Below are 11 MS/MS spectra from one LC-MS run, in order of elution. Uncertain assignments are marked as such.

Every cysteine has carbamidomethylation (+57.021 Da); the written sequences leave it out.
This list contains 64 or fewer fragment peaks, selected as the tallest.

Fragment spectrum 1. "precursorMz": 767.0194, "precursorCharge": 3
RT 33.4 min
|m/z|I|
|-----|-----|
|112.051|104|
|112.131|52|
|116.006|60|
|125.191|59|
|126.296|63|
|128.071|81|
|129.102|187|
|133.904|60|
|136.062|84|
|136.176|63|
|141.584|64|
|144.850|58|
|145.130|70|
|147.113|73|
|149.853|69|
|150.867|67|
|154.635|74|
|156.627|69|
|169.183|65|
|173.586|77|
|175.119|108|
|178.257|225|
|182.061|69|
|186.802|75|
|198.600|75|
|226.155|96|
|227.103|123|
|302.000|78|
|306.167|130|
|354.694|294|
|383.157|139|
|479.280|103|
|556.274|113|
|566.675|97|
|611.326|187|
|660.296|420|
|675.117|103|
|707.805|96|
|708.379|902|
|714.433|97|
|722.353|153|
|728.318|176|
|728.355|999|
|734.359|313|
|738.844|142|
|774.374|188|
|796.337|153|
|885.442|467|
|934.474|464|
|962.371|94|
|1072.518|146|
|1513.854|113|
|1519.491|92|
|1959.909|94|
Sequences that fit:
1. RDSTEAPKPESS(+79.97)PEPPPGQGR - 70%
2. RDSTEAPKPES(+79.97)SPEPPPGQGR - 15%
The fragments leave the site open.
What each peak is, assuming the first:
y_7 708.379
b_8 885.442
y_9 934.474
b_6 660.296
precursor-98(3+) 734.359
y_7(2+) 354.694
y_6 611.326
b_14(2+) 796.337
y_6(2+) 306.167
PE internal 227.103
b_10(2+) 556.274
y_1 175.119
y_13(2+) 707.805
PK internal 226.155

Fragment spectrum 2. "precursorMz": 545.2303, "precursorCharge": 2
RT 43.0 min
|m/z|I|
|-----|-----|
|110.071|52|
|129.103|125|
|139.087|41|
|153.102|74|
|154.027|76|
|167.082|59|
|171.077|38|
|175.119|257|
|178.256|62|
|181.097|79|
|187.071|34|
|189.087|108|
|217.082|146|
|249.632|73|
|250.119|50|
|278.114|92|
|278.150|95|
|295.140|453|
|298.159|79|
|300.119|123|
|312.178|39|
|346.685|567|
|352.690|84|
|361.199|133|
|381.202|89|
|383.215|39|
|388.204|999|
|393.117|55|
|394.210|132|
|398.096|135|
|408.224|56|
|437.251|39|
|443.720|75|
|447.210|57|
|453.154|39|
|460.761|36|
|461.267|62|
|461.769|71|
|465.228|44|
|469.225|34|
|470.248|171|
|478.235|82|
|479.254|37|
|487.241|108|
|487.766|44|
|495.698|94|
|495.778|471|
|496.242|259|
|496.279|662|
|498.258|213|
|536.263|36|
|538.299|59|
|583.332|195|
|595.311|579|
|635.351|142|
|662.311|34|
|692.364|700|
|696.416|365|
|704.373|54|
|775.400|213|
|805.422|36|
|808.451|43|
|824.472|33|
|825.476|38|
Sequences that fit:
1. SET(+79.97)PPHWR - 99%
Elemental formula: C45H65N14O16P
Calculated monoisotopic mass: 1088.4441 Da
Precursor error: +1.8 ppm
Protein match: Peptidyl-prolyl cis-trans isomerase G (Ppig, A2AR02)
Protein positions: 354-361
Order not fixed by the main ion series: S1-E2
What each peak is:
y_6-98(2+) 388.204
y_5 692.364
y_4 595.311
y_5(2+) 346.685
precursor-98(2+) 496.242
y_1 175.119
y_3 498.258
y_6-98 775.400
b_2 217.082
b_3 398.096
y_2 361.199
b_3-98 300.119
a_2 189.087
y_4(2+) 298.159
immonium H 110.071

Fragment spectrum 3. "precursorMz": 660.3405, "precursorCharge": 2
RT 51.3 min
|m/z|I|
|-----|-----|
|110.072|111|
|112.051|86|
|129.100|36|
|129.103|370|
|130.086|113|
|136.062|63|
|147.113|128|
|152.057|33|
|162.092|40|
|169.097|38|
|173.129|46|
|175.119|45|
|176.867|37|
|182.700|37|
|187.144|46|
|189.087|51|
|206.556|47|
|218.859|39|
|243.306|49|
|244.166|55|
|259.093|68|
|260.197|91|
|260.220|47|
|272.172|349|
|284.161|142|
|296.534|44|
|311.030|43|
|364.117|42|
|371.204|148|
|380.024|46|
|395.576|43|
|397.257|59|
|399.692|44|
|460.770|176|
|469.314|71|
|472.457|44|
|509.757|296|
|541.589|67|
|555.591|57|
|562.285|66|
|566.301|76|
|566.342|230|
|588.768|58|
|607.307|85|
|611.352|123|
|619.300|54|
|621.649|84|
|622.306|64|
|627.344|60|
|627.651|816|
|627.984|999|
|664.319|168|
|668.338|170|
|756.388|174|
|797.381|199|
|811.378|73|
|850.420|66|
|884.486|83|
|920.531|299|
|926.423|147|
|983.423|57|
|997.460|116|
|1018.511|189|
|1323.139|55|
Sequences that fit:
1. STLPASVPKS(+79.97)PR - 99%
Elemental formula: C54H95N16O20P
Calculated monoisotopic mass: 1318.6646 Da
Precursor error: +1.4 ppm
Protein match: Bromodomain PHD finger transcription factor (Bptf, A2A654)
Protein positions: 1379-1390
Order not fixed by the main ion series: S1-T2, P4-A5, S6-V7, P8-S10
What each peak is:
y_2 272.172
y_9-98 920.531
y_9(2+) 509.757
y_5-98 566.342
y_9 1018.511
y_9-98(2+) 460.770
y_5 664.319
b_3-18 284.161
precursor-98(2+) 611.352
y_10(2+) 566.301
y_7 850.420
b_2 189.087
y_1 175.119

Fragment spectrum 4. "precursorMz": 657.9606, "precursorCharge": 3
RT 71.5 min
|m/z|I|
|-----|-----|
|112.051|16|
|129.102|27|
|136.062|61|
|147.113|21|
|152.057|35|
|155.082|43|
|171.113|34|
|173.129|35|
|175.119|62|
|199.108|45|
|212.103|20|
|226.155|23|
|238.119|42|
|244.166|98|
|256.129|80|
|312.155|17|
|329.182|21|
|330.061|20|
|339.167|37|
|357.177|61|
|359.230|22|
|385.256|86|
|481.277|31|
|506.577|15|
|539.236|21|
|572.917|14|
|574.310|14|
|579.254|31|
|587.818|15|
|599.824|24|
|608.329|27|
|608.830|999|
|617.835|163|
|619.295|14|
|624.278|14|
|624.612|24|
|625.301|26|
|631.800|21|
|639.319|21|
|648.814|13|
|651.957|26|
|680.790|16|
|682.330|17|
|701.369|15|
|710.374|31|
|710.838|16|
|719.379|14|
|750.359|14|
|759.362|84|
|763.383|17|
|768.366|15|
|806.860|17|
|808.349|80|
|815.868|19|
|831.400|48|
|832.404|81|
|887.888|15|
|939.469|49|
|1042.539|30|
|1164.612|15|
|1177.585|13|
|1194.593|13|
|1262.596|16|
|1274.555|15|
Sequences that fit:
1. TPGTPGTPSYPRT(+79.97)PGT(+79.97)PK - 40%
2. TPGTPGTPS(+79.97)YPRTPGT(+79.97)PK - 35%
3. TPGTPGTPSY(+79.97)PRTPGT(+79.97)PK - 20%
The fragments leave the site open.
Protein match: Microtubule-associated protein 2 (Map2, P20357)
Protein positions: 1617-1634
What each peak is, assuming the first:
y_2 244.166
y_14-98(2+) 759.362
y_14(2+) 808.349
b_3 256.129
b_4 357.177
b_2 199.108
b_3-18 238.119
b_4-18 339.167
a_2 171.113
y_5-98 481.277
y_5 579.254
y_1-18 129.102
precursor-98(3+) 625.301
precursor-18(3+) 651.957
y_17(3+) iso1 624.612
y_2-18 226.155
y_1 147.113
y_11-98(2+) 631.800
a_4 329.182
b_16-98(2+) 815.868
y_12-98(2+) 682.330
y_11(2+) 680.790
y_11-98 1262.596
y_13-98(2+) 710.838
y_15(3+) 572.917
y_17(3+) 624.278
b_12-18 1194.593

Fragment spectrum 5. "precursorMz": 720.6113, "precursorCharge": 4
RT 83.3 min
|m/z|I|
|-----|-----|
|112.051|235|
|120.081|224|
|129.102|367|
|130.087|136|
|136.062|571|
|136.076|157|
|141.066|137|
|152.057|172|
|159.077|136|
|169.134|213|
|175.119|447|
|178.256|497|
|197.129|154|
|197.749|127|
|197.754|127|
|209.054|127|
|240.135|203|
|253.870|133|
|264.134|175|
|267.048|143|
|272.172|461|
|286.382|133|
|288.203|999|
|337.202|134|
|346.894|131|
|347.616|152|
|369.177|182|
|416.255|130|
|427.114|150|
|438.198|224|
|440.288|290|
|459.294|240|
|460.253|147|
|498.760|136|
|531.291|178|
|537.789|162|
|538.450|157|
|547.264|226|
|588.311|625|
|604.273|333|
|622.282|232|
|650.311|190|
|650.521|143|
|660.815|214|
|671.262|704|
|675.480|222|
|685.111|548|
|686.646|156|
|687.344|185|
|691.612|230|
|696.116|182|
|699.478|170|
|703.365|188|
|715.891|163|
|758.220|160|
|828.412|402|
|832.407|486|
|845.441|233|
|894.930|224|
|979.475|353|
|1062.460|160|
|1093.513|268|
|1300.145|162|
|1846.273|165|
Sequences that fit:
1. VTRPNTS(+79.97)PEKPVSVTINFEDEPSKK - 65%
2. VTRPNT(+79.97)SPEKPVSVTINFEDEPSKK - 15%
3. VT(+79.97)RPNTSPEKPVSVTINFEDEPSKK - 10%
The fragments leave the site open.
Protein match: Sodium bicarbonate cotransporter 3 (Slc4a7, Q8BTY2)
Protein positions: 1002-1026
What each peak is, assuming the first:
y_7 832.407
b_15-18(2+) 828.412
y_1-18 129.102
y_8 979.475
y_9 1093.513
y_4 459.294
y_15(2+) 845.441
y_9(2+) 547.264
immonium F 120.081
y_6 703.365
precursor-98(4+) 696.116
b_9 1062.460
y_1-17 130.087

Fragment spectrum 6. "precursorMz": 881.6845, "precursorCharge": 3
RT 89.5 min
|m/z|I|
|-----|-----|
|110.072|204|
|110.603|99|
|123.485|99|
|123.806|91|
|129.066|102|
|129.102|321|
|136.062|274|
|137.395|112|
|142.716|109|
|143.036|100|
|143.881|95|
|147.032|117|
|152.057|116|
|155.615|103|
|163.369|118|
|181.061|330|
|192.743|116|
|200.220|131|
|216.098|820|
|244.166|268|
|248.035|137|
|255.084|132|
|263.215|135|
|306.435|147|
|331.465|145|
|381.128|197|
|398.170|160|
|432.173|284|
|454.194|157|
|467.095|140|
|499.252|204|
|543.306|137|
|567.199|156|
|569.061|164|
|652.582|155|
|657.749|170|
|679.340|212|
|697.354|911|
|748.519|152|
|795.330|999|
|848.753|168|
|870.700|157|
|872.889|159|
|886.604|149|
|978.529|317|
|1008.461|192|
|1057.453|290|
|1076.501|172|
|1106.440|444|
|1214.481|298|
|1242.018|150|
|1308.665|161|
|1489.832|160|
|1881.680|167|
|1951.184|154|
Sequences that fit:
1. SQTDPCSPTHDSSS(+79.97)PALPTGES(+79.97)PK - 40%
2. SQTDPCS(+79.97)PTHDSSSPALPTGES(+79.97)PK - 25%
3. SQTDPCSPTHDS(+79.97)SSPALPTGES(+79.97)PK - 10%
4. SQTDPCSPTHDSS(+79.97)SPALPTGES(+79.97)PK - 10%
The fragments leave the site open.
Protein match: Zinc finger protein 358 (Zfp358, E9Q8M1)
Protein positions: 535-558
What each peak is, assuming the first:
y_7 795.330
y_7-98 697.354
b_2 216.098
y_20(2+) 1106.440
y_1-18 129.102
y_10-98 978.529
y_22(2+) 1214.481
y_20-98(2+) 1057.453
b_4 432.173
y_2 244.166
y_5-98 499.252
immonium H 110.072
y_10 1076.501
y_7(2+) 398.170

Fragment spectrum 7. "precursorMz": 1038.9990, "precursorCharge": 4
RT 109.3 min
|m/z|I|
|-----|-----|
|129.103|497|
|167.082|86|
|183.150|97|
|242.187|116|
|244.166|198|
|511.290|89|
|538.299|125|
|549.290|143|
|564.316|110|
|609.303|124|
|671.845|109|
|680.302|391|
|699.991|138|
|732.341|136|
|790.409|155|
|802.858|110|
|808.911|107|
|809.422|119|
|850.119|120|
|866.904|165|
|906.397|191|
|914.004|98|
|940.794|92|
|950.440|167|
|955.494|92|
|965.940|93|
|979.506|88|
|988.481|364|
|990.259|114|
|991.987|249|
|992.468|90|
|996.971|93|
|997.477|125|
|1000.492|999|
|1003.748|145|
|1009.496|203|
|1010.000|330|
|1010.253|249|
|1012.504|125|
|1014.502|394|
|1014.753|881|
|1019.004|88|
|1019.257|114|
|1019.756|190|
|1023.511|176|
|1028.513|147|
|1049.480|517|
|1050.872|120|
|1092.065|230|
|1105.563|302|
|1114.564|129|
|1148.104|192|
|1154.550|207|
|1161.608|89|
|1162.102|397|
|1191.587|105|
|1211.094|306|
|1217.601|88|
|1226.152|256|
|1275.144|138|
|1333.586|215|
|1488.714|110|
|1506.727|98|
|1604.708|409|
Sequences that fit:
1. APSHRPCLS(+79.97)PTRPTLGSSDPLIKPSSPAVCPEPATS(+79.97)PK - 80%
2. APSHRPCLS(+79.97)PTRPTLGSSDPLIKPSSPAVCPEPAT(+79.97)SPK - 5%
The fragments leave the site open.
Protein match: Microtubule-associated protein (Mapt, A2A5Y6)
Protein positions: 392-429
What each peak is, assuming the first:
b_19-98(2+) 1000.492
precursor-98(4+) iso1 1014.753
b_19(2+) 1049.480
y_1-18 129.103
y_15 1604.708
b_22-98(2+) 1162.102
precursor-98(4+) 1014.502
y_6 680.302
b_9-98 988.481
b_22(2+) 1211.094
b_21-98(2+) 1105.563
b_23-98(2+) 1226.152
y_12 1333.586
b_21(2+) 1154.550
y_2 244.166
y_8 906.397
y_16(2+) 866.904
y_19(2+) 1028.513
b_5 549.290
b_19(3+) 699.991
b_23(2+) 1275.144
b_20(3+) 732.341
IK internal 242.187
y_15(2+) 802.858
b_12-98(2+) 671.845
y_15-98 1506.727
y_36(4+) 996.971
b_26(3+) 940.794

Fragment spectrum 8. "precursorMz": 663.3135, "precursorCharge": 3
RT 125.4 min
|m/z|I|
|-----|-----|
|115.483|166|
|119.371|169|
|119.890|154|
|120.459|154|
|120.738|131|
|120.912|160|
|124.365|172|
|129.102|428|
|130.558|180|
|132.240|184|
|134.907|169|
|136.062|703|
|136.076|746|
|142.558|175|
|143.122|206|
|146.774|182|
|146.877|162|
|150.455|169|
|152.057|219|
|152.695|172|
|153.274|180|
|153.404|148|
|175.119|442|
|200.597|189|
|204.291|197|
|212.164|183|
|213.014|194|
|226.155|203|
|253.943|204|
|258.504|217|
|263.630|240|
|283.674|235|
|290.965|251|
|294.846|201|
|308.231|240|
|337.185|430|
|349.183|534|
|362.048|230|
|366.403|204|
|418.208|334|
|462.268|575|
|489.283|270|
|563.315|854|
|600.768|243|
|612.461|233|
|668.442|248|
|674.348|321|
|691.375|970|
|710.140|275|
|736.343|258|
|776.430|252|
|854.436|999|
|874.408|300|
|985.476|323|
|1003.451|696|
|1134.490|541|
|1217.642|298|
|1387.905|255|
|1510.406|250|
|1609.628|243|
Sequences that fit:
1. KPS(+79.97)PPSSLEMYQTLSSR - 85%
2. KPSPPS(+79.97)SLEMYQTLSSR - 10%
The fragments leave the site open.
Elemental formula: C82H135N22O31PS
Calculated monoisotopic mass: 1986.9122 Da
Precursor error: +3.3 ppm
Protein match: Stromal interaction molecule 2 (Stim2, P83093)
Protein positions: 607-623
Order not fixed by the main ion series: K1-P2, S3-L8
What each peak is, assuming the first:
y_7 854.436
y_6 691.375
y_5 563.315
immonium Y 136.076
b_9 1003.451
y_4 462.268
b_10 1134.490
y_3 349.183
y_1 175.119
y_6-18(2+) 337.185
y_8 985.476
y_6-17 674.348
b_8 874.408
b_5-98 489.283
b_8-98 776.430
b_2 226.155

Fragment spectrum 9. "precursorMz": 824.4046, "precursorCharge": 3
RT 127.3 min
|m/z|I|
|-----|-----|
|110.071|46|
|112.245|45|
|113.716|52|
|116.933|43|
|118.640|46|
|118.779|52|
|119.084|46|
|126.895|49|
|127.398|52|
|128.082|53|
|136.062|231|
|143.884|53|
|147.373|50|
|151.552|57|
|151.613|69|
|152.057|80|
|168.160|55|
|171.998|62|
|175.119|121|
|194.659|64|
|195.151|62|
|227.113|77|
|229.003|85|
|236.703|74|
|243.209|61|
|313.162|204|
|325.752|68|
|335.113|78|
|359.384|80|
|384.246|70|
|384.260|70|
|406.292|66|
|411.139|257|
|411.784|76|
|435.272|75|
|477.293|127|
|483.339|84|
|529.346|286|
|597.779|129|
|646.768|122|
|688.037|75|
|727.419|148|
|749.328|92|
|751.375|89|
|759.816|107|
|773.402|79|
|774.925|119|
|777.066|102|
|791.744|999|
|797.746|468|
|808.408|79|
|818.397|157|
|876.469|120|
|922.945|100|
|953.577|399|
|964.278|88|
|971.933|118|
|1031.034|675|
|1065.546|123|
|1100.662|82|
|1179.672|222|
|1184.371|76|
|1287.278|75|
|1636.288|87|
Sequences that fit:
1. SRS(+79.97)PPDRDATEPEPLVDQLIR - 90%
Elemental formula: C101H168N31O39P
Calculated monoisotopic mass: 2470.1853 Da
Precursor error: +2.7 ppm
Protein match: F-box/WD repeat-containing protein 8 (Fbxw8, Q8BIA4)
Protein positions: 84-104
Order not fixed by the main ion series: S1-S3, P4-D6, R7-E11, P12-E13, P14-D17, Q18-I20
What each peak is:
precursor-98(3+) 791.744
y_18(2+) 1031.034
y_8 953.577
y_4 529.346
b_3 411.139
y_10 1179.672
b_3-98 313.162
precursor-18(3+) 818.397
b_11-98(2+) 597.779
y_8(2+) 477.293
y_19-98(2+) 1065.546
b_11(2+) 646.768
y_1 175.119
y_15(2+) 876.469
b_17(2+) 971.933
b_13(2+) 759.816
b_17-98(2+) 922.945
b_2-17 227.113
y_3-17 384.260

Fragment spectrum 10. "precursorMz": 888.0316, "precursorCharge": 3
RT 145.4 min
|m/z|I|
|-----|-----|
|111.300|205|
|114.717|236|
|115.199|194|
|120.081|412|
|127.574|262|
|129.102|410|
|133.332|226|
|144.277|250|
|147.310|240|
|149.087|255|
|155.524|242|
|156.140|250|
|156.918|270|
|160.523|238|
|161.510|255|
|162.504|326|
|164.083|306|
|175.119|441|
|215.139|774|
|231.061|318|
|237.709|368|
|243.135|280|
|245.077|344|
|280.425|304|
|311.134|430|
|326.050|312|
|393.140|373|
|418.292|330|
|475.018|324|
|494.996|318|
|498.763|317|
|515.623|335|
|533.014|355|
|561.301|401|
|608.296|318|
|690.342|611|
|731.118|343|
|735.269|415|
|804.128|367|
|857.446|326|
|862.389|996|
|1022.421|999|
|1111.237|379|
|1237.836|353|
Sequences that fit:
1. ELFS(+79.97)SHQWVSEETCGDEDSLAR - 45%
2. ELFSS(+79.97)HQWVSEETCGDEDSLAR - 35%
3. ELFSSHQWVS(+79.97)EETCGDEDSLAR - 10%
The fragments leave the site open.
Protein match: Tyrosine-protein phosphatase non-receptor type 1 (Ptpn1, P35821)
Protein positions: 326-347
What each peak is, assuming the first:
y_9 1022.421
y_8 862.389
a_2 215.139
y_6 690.342
y_1 175.119
immonium F 120.081
y_5 561.301
b_2 243.135

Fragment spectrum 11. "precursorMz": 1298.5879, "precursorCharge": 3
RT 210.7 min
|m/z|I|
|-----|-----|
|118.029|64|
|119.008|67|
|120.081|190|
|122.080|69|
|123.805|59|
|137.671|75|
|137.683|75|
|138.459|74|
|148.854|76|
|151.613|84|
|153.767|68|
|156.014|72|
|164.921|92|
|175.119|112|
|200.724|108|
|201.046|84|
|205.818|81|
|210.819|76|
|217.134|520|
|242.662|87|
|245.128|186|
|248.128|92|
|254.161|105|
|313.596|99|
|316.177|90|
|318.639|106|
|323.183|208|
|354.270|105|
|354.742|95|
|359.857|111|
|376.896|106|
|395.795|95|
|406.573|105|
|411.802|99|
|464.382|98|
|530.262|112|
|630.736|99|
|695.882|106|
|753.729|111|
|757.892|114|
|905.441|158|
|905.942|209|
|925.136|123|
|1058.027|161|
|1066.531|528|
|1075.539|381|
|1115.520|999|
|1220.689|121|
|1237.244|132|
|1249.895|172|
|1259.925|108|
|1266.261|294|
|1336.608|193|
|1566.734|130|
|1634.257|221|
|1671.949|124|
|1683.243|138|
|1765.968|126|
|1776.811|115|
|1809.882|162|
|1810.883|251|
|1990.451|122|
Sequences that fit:
1. FPPSTPSEVLS(+79.97)PTEDPRS(+79.97)PPACSSSSSSLFSAVVAR - 25%
2. FPPSTPS(+79.97)EVLSPTEDPRS(+79.97)PPACSSSSSSLFSAVVAR - 5%
3. FPPSTPSEVLS(+79.97)PTEDPRSPPACSSSSSSLFS(+79.97)AVVAR - 5%
The fragments leave the site open.
What each peak is, assuming the first:
y_21(2+) 1115.520
y_21-98(2+) 1066.531
a_2 217.134
y_18 iso1 1810.883
y_18(2+) iso1 905.942
y_25(2+) 1336.608
immonium F 120.081
b_2 245.128
y_18 1809.882
y_18(2+) 905.441
b_15-98 1566.734
y_1 175.119
b_5 530.262

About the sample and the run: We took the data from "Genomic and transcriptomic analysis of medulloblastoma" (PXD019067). The sample derives from Mus musculus. Primary cerebellar neural progenitor cells, trypsin digestion, phosphopeptide analysis; nano-LC (EASY-nLC 1200, PepMap C18, 260 min gradient) on Orbitrap Fusion Lumos, data-dependent HCD MS/MS, label-free; PEAKS Studio 8.5. Conditions of this sample: material: cerebellar neural progenitor cells (primary culture); extract: phosphopeptides. For digestion, trypsin was used.